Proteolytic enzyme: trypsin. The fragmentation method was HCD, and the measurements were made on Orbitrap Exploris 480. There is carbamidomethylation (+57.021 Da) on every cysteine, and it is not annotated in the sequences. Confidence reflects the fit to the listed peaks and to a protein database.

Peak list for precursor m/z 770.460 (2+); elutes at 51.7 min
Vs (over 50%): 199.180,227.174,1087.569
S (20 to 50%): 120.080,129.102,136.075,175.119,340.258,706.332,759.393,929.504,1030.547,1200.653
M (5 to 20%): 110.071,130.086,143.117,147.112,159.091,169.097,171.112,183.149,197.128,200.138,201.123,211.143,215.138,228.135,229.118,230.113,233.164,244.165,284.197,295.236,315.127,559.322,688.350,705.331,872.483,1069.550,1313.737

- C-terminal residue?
  Arginine, written R.

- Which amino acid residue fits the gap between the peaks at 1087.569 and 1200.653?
  The gap is 113.084, which matches leucine or isoleucine (L/I), residue mass 113.084.

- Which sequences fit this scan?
  LLILGTGLAEAALER
Probability correct: 0.99

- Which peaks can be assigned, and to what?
  143.12 int(LG-CO), 171.11 int(LG), 175.12 y1, 199.18 a2, 227.17 b2, 284.20 int(ILG), 340.26 b3, 559.32 y5, 759.39 y7, 872.48 y8, 929.50 y9, 1030.55 y10, 1069.55 y11-H2O, 1087.57 y11, 1200.65 y12, 1313.74 y13

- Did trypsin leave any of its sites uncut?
  Zero.

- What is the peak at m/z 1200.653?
  The m/z 1200.653 peak is y12, meaning the last 12 residues (LGTGLAEAALER), charge 1+.

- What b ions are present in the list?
  b2 and b3.

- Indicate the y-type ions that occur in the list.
  y1, y5, y7, y8, y9, y10, y11, y12 and y13.